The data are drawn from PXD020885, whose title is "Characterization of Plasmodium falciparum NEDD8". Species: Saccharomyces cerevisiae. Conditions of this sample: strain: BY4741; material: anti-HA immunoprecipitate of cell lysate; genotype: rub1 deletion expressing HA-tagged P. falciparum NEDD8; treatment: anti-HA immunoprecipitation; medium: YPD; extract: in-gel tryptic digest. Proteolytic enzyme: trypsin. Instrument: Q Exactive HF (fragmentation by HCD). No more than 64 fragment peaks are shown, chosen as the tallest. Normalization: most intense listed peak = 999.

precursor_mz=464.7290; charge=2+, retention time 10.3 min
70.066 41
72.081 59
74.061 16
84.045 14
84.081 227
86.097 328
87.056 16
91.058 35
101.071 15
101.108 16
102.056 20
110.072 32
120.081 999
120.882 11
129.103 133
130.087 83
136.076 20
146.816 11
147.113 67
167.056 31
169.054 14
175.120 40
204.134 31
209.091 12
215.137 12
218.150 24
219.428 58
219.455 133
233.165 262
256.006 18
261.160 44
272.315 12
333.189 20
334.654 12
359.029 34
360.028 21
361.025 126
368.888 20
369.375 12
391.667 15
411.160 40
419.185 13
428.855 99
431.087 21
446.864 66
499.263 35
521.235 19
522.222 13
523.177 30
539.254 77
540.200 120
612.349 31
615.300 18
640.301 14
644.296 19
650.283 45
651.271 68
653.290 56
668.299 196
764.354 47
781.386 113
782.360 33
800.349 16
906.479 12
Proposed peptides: {"FLEQQNK + a sodium ion in place of a proton (+21.982 Da) (site open)": "90%"}
Neutral mass: 927.443 Da
Annotation:
- 84.045: imm(Q-NH3)
- 84.081: imm(K-NH3)
- 86.097: imm(L/I)
- 87.056: imm(N)
- 101.071: imm(Q)
- 101.108: imm(K)
- 120.081: imm(F)
- 129.103: y1-H2O
- 130.087: y1-NH3
- 147.113: y1
- 233.165: a2
- 261.160: b2
- 334.654: y5++
- 499.263: y4-H2O
- 521.235: int(LE[+21.9819]QQ)
- 651.271: b5-NH3
- 668.299: b5
- 764.354: y6-NH3
- 781.386: y6